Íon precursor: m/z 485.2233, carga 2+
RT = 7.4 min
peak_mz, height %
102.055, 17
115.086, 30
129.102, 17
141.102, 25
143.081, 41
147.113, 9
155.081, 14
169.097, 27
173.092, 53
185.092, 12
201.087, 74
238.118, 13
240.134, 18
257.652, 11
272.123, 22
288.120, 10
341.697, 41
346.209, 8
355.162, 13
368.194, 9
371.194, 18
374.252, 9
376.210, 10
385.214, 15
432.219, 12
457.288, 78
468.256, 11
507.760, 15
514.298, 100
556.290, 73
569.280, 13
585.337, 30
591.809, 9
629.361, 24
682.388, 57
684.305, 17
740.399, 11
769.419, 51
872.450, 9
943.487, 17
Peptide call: DAVDHAADR
Confidence: 90%
Mods: none
Molecular formula: C38H60N14O16
Precursor mass error: +0.9 ppm
Matched intensity: 4%
Cleavages seen: 3 of 8
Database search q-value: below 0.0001
From protein: Late embryogenesis abundant protein (Amuc_0882, B2UQI0)
Residues: 86-94
Organism: Akkermansia muciniphila
Measured neutral mass: 968.432 Da
Identified fragments: {"684.31": "y6", "569.28": "y5", "432.22": "y4"}
Further peaks fit a co-eluting peptide: AAEAPAADQPKQEK (3+, m/z 485.25): b2 143.08, y1 147.11, b3 272.12, y5 629.36, y7 872.45, y8 943.49

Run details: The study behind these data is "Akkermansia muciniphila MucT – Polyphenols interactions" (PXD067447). Species: Akkermansia muciniphila ATCC BAA-835. Sample details: strain: MucT (ATCC BAA-835); material: cells; medium: basal medium; treatment: vehicle control; time: 21 h. The peptides come from proteins digested with trypsin. Instrument: Orbitrap Exploris 480, HCD.